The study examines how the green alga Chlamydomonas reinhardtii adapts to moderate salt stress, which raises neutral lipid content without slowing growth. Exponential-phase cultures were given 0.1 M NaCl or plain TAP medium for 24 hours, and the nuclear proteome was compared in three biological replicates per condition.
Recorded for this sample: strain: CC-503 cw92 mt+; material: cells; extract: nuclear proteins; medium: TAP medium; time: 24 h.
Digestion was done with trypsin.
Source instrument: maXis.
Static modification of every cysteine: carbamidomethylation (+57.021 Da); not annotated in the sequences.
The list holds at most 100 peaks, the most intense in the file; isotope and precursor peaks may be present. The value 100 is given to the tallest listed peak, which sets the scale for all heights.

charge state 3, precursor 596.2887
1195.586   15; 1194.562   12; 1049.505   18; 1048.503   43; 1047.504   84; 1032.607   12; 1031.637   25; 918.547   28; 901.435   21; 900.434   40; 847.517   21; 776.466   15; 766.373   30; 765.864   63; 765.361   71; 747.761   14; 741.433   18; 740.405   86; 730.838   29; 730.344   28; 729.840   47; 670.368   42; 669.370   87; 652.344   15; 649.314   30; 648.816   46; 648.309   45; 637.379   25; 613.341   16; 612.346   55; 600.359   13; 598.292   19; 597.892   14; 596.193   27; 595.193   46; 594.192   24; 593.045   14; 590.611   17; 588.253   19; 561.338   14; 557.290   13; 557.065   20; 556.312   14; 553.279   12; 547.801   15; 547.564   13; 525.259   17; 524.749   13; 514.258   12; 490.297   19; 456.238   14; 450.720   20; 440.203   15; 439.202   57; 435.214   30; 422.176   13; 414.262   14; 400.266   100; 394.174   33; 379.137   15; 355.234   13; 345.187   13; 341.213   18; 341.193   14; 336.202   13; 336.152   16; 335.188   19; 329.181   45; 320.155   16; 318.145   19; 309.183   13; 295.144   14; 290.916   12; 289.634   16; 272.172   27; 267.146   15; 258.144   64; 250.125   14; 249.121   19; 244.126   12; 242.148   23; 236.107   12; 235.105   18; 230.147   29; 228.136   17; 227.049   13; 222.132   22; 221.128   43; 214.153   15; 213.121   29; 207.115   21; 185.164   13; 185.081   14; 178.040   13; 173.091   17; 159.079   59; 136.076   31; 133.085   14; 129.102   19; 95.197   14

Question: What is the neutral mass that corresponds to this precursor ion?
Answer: M = (m/z − 1.00728) × 3 = 1785.844 Da.

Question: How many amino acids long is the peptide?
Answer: 16 residues.

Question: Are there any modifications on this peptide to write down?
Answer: No, nothing to report.

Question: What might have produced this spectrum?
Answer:
1. TGVAYTFFCAGPDKPR | 99%

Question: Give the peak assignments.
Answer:
imm. Y: 136.076
b2: 159.079
TF-CO internal: 221.128
GVA internal: 228.136
a3: 230.147
DK internal: 244.126
TF internal: 249.121
b3: 258.144
y2: 272.172
FF internal: 295.144
b4: 329.181
y6++: 335.188
y3: 400.266
y8++: 450.720
p-NH3+++: 590.611
y5: 612.346
y11++: 648.309
y11++ M+1: 648.816
y11++ M+2: 649.314
y6-NH3: 652.344
y6: 669.370
y6 M+1: 670.368
y12++: 729.840
y12++ M+1: 730.344
y7: 740.405
y13++: 765.361
y13++ M+1: 765.864
y8: 900.434
y8 M+1: 901.435
y9: 1047.504
y9 M+1: 1048.503
y9 M+2: 1049.505
y10: 1194.562

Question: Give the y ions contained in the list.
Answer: y2, y3, y5, y6, y7, y8, y9, y10, y11, y12 and y13.

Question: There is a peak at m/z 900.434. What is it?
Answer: Peak m/z 900.434 -> y8: the last 8 residues (CAGPDKPR), charge 1+.

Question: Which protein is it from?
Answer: RNA helicase (CHLRE_12g539100v5, A0A2K3D5D3), residues 552 to 567.